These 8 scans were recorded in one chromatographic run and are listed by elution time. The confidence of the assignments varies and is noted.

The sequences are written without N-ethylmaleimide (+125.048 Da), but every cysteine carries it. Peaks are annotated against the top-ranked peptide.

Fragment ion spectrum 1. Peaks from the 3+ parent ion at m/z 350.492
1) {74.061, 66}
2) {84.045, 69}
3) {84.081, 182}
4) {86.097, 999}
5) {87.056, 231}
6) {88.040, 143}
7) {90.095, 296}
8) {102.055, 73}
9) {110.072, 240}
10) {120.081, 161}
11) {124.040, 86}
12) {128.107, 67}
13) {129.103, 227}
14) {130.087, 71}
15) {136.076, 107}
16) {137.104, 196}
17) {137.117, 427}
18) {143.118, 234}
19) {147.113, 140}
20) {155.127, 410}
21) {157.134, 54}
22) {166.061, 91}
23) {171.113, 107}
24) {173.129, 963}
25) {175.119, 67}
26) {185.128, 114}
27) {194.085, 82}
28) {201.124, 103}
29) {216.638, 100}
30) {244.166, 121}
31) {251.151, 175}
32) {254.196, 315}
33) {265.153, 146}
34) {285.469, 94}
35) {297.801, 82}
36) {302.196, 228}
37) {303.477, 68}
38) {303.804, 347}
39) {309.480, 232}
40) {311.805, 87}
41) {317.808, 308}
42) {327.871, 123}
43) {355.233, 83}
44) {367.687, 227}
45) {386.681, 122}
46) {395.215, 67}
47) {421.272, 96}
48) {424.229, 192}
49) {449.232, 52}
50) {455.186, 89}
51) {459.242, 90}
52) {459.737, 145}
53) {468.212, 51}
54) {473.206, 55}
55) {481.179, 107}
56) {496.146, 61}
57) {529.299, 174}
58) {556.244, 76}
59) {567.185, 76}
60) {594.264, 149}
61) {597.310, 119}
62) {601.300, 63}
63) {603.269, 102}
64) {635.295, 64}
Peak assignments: 137.117 = y1-H2O, 155.127 = y1, 110.072 = imm H, 87.056 = a1, 302.196 = y2, 120.081 = imm F, 88.040 = imm D, 386.681 = y6++, 136.076 = imm Y, 635.295 = y5, 449.232 = y3, 468.212 = y7++
Proposed peptide: NYHDAM[Oxidation]FK[Label:13C(6)15N(2)]
Estimated confidence: good, 90%
Could also be: none
Modifications: oxidation on M6 and a heavy SILAC label on K8
Bonds covered: 6 of 7
Stretches of unproven order: D4-A5

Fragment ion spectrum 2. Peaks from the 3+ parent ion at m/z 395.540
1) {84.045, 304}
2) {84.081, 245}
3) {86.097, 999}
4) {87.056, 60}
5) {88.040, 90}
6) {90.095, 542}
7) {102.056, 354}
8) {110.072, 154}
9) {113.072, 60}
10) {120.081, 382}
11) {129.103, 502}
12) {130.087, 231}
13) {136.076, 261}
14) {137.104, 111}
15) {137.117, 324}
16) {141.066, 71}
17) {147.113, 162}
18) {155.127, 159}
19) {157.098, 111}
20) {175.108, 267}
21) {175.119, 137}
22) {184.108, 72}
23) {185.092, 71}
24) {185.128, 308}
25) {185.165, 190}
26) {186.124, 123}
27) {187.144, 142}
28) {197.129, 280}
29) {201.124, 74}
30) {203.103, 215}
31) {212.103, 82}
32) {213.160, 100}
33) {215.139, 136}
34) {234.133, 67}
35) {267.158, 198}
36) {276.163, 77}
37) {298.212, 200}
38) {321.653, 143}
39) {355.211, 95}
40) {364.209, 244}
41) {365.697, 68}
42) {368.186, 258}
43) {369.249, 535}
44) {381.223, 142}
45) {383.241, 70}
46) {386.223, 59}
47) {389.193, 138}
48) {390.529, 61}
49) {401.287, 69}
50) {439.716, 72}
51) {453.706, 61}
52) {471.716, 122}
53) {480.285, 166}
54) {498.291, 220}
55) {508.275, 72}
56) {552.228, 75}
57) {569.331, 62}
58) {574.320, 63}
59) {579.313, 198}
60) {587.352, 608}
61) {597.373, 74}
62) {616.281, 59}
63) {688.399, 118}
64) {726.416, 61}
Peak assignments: 86.097 = imm L/I, 369.249 = y3, 102.056 = imm E, 185.128 = y1, 84.045 = imm E-H2O, 136.076 = imm Y, 498.291 = y4, 298.212 = y2, 480.285 = y4-H2O, 88.040 = a1, 276.163 = y5-H2O++, 234.133 = b2-H2O, 569.331 = y5, 87.056 = imm N, 616.281 = b5
Proposed peptide: DK[Label:13C(6)15N(2)]YSNAEALR[Label:13C(6)15N(4)]
Estimated confidence: firm, 99%
Could also be: none
Modifications: a heavy SILAC label on K2 and a heavy SILAC label on R10
Bonds covered: 5 of 9
Stretches of unproven order: D1-N5

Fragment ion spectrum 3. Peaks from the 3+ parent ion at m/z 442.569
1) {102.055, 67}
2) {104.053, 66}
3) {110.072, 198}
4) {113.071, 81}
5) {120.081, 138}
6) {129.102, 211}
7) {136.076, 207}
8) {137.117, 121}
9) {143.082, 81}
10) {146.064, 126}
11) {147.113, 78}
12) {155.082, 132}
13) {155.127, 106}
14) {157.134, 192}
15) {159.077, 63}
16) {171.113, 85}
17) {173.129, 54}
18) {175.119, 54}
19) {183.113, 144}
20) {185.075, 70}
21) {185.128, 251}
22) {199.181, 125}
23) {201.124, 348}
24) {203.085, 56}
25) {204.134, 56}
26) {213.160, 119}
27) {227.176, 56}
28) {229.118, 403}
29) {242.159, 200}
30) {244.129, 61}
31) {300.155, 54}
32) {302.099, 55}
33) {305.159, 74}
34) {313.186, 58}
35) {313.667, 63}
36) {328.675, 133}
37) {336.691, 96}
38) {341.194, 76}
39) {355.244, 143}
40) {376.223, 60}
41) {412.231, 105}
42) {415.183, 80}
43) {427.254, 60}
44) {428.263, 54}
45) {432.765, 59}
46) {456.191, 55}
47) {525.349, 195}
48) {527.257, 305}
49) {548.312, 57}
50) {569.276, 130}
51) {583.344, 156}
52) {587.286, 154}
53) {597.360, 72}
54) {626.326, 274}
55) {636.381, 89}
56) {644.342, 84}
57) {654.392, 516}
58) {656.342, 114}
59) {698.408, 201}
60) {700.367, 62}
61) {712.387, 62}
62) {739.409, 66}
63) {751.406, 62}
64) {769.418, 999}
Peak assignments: 527.257 = y5, 626.326 = y6, 129.102 = y1-H2O, 110.072 = imm H, 587.286 = b5, 569.276 = b5-H2O, 412.231 = y4, 147.113 = y1, 341.194 = y3, 739.409 = y7, 104.053 = imm M, 313.667 = y6++, 700.367 = b6, 548.312 = y10++, 203.085 = a2, 204.134 = y2, 456.191 = b4-H2O
Proposed peptide: [Acetyl]-GMDKLIVDAHGK
Estimated confidence: good, 85%
Could also be: none
Modifications: acetylation on the N-terminus
Bonds covered: 8 of 11
Stretches of unproven order: G1-M2, D3-L5

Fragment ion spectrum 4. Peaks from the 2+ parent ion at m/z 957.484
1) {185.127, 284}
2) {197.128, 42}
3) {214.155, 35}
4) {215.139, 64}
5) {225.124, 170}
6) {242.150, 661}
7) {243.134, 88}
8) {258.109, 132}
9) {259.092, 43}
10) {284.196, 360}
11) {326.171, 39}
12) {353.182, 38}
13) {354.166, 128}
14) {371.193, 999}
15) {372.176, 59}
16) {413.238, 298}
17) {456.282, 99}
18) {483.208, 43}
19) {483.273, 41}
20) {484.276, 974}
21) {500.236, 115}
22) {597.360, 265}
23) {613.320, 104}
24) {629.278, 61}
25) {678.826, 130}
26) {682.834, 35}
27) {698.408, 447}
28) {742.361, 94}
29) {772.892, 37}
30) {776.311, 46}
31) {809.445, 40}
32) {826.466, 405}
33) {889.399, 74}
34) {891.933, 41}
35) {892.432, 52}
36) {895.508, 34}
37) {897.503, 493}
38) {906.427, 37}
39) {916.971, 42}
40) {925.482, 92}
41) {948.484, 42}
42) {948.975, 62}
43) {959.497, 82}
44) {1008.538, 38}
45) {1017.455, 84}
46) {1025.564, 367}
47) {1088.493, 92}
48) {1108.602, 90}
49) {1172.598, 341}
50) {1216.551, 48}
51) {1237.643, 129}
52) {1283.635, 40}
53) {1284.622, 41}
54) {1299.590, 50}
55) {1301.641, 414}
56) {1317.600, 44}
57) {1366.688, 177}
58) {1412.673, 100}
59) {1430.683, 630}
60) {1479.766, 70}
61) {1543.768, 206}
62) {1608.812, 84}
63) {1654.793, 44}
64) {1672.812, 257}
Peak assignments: 371.193 = b3, 484.276 = b4, 242.150 = b2, 1430.683 = b12, 897.503 = y8, 698.408 = y6, 1301.641 = y11, 826.466 = y7, 1025.564 = y9, 284.196 = y2, 1172.598 = y10, 413.238 = y3, 185.127 = y1, 597.360 = y5, 1672.812 = y14, 1543.768 = y13, 1366.688 = y12-CH4SO, 225.124 = b2-NH3, 258.109 = int QE, 1237.643 = y11-CH4SO, 354.166 = b3-NH3, 500.236 = int QEIE, 613.320 = b5, 1412.673 = b12-H2O, 456.282 = a4, 742.361 = b6, 1088.493 = b9, 925.482 = precursor-CH4SO++, 1108.602 = y10-CH4SO, 243.134 = int EI, 1608.812 = y14-CH4SO, 1017.455 = b8, 889.399 = b7, 1479.766 = y13-CH4SO, 215.139 = int TI, 948.975 = precursor-NH3++, 372.176 = int EIE, 892.432 = y15-NH3++, 1299.590 = b11-H2O, 1216.551 = b10, 1654.793 = y14-H2O, 1317.600 = b11, 259.092 = int EE, 197.128 = int TI-H2O, 891.933 = y15-H2O++, 1284.622 = y11-NH3, 809.445 = y7-NH3, 1283.635 = y11-H2O, 1008.538 = y9-NH3, 353.182 = b3-H2O, 214.155 = a2
Proposed peptide: IQEIEEM[Oxidation]QAQTIAEVR[Label:13C(6)15N(4)]
Estimated confidence: firm, 99%
Could also be: none
Modifications: oxidation on M7 and a heavy SILAC label on R16
Bonds covered: 14 of 15
Stretches of unproven order: I1-Q2

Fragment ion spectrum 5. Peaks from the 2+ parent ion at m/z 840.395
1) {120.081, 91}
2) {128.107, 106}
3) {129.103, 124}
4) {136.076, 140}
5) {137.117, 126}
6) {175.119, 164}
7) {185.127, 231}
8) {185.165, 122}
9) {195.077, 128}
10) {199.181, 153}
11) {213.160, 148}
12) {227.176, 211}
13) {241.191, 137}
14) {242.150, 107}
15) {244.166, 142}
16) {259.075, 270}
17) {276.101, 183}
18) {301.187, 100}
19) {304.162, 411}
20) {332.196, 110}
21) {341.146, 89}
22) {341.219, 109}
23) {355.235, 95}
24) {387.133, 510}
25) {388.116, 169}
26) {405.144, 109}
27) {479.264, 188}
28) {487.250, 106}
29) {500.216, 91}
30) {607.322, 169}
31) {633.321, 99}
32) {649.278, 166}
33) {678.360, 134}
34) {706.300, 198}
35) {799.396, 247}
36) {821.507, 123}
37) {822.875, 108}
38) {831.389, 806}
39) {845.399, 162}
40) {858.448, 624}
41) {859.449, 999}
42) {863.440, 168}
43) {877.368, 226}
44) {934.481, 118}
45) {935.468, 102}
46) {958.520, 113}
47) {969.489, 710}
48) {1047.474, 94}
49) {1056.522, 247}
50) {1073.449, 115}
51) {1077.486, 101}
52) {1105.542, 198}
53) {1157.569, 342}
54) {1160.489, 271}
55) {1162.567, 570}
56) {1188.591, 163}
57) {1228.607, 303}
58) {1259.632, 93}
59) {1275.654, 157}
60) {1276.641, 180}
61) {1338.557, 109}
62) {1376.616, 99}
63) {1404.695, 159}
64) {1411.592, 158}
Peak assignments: 831.389 = precursor-H2O++, 304.162 = y2, 1160.489 = y9, 706.300 = y11++, 607.322 = b5, 649.278 = y10++, 175.119 = y1, 845.399 = y7, 1411.592 = y11, 241.191 = a2, 1073.449 = y8, 128.107 = a1, 1376.616 = b11, 633.321 = y5, 355.235 = a3
Proposed peptide: [Acetyl]-IINHSCPDTIDER
Estimated confidence: tentative, 50%
Could also be: none

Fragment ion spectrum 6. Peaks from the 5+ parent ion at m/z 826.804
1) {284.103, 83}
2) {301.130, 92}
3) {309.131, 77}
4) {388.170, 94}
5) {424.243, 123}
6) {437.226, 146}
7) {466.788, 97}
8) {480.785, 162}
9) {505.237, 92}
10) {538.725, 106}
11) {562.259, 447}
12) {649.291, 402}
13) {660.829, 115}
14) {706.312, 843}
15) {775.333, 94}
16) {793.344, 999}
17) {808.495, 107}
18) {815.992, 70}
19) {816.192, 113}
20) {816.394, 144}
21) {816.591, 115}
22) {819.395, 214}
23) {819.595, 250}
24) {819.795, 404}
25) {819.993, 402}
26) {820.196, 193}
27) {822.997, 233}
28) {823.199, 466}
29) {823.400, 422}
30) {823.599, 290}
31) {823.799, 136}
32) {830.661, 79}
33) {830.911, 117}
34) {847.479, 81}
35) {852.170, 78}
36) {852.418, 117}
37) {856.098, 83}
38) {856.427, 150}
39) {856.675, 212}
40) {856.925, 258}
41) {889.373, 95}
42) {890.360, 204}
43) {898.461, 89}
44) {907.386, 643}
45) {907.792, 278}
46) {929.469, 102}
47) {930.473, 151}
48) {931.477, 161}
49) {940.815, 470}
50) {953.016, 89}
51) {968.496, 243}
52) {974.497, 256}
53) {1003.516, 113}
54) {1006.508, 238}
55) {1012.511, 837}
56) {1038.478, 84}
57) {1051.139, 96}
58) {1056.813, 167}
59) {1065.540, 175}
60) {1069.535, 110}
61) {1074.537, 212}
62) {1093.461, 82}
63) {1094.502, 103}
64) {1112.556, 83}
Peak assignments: 793.344 = y8, 706.312 = y7, 1012.511 = b29+++, 907.386 = y9, 940.815 = b27+++, 823.199 = precursor-NH3^5 M+1, 562.259 = y5, 823.400 = precursor-NH3^5 M+2, 649.291 = y6, 823.599 = precursor-NH3^5 M+3, 907.792 = b26+++, 974.497 = b28+++, 822.997 = precursor-NH3^5, 1074.537 = b30+++, 890.360 = y9-NH3, 1056.813 = y30+++, 480.785 = b9++, 437.226 = b4, 424.243 = b8++, 538.725 = y10-NH3++, 1094.502 = y31+++, 889.373 = y9-H2O, 775.333 = y8-H2O, 388.170 = y8-H2O++, 301.130 = int NW, 505.237 = y4, 953.016 = b18++, 1112.556 = b31+++, 1093.461 = y10, 847.479 = b8, 309.131 = b3
Proposed peptide: GHNKPITVLGLSDDRSTIYTGSHDGVVTNWNSGSGTNDR isolated at M+2
Estimated confidence: good, 85%
Could also be: none
Modifications: none
Bonds covered: 15 of 38
Stretches of unproven order: G1-N3, P5-V8, G10-I18, Y19-V26, T36-R39

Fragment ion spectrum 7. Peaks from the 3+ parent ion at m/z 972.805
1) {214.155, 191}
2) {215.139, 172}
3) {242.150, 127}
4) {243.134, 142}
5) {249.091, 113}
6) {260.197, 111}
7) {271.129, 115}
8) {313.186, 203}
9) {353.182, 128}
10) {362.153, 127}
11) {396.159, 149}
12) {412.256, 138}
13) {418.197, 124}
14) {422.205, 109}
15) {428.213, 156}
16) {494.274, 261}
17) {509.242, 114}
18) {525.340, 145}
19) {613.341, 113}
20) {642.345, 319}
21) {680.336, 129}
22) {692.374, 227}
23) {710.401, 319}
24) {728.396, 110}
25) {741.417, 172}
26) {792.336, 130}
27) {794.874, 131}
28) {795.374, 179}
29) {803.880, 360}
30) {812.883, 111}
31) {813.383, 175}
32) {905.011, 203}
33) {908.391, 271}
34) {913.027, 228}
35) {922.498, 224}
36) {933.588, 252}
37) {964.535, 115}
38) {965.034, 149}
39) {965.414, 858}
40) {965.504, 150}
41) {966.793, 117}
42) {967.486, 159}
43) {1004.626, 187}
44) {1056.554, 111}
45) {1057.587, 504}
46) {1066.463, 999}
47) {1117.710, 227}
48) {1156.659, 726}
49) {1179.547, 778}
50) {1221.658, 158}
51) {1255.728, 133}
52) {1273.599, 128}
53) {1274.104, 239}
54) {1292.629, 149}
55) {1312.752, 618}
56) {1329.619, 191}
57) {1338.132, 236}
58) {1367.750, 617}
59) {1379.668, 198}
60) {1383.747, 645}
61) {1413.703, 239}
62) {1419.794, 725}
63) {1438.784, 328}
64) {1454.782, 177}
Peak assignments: 1066.463 = y9, 965.414 = y8, 1179.547 = y10, 803.880 = b14-H2O++, 908.391 = y7, 494.274 = y4, 1274.104 = y22++ M+1, 1379.668 = y12, 813.383 = b14++ M+1, 215.139 = a2, 967.486 = b17-H2O++, 1292.629 = y11, 243.134 = b2, 680.336 = y6, 1273.599 = y22++, 353.182 = b3-H2O, 966.793 = precursor-H2O+++, 812.883 = b14++
Proposed peptide: Q[Deamidated]IQSLEFHPQEAQSILTGCADGYVR
Estimated confidence: speculative, 30%
Could also be: QIQSLEFHPQ[Deamidated]EAQSILTGCADGYVR - speculative, 20%; QIQSLEFHPQEAQ[Deamidated]SILTGCADGYVR - speculative, 15%; QIQ[Deamidated]SLEFHPQEAQSILTGCADGYVR - speculative, 15%
The site of the modification is ambiguous.

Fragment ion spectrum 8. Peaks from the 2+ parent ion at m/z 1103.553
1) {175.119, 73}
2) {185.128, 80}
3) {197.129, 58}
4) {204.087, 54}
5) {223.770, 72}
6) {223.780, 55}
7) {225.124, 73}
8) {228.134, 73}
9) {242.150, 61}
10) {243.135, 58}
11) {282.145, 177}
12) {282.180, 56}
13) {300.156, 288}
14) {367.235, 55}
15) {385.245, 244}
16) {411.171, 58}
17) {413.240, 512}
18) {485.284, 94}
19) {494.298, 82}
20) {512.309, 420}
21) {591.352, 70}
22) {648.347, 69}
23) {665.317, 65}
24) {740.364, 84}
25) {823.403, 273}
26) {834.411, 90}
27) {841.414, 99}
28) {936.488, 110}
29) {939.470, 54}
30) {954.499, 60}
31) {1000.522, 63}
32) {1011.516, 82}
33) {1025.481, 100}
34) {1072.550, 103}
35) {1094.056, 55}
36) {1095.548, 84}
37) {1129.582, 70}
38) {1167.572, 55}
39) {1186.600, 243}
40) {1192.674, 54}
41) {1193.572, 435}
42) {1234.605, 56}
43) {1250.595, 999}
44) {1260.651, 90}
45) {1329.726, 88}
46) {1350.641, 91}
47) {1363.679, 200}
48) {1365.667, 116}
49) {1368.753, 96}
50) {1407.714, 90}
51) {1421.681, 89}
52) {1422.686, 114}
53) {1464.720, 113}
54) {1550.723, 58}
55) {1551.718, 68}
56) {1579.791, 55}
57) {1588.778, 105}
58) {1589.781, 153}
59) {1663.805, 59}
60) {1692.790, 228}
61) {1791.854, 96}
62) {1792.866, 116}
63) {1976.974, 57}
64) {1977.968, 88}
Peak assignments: 823.403 = y14-H2O++, 1792.866 = y15 M+1, 1422.686 = y12 M+1, 1072.550 = y9, 1791.854 = y15, 1350.641 = y11, 1421.681 = y12, 494.298 = y4, 225.124 = b2-NH3, 591.352 = y5, 1551.718 = y13 M+1, 242.150 = b2, 1663.805 = y14, 1550.723 = y13
Proposed peptide: QIATQLEAYDGPVCPFLSK isolated at M+1
Estimated confidence: good, 90%
Could also be: none
Modifications: only the fixed ones
Bonds covered: 9 of 18
Stretches of unproven order: Q1-I2, A3-T4, Y9-D10, G11-C14, F16-K19

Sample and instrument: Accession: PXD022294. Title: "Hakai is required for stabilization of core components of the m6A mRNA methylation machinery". Species sampled: Drosophila melanogaster. Conditions of this sample: strain: S2R+; material: cells; silac mix: Hakai knockdown (heavy) vs lacZ control knockdown (light), forward. The sample was digested using trypsin. The mass spectrometer used was Q Exactive Plus, with HCD as the fragmentation method.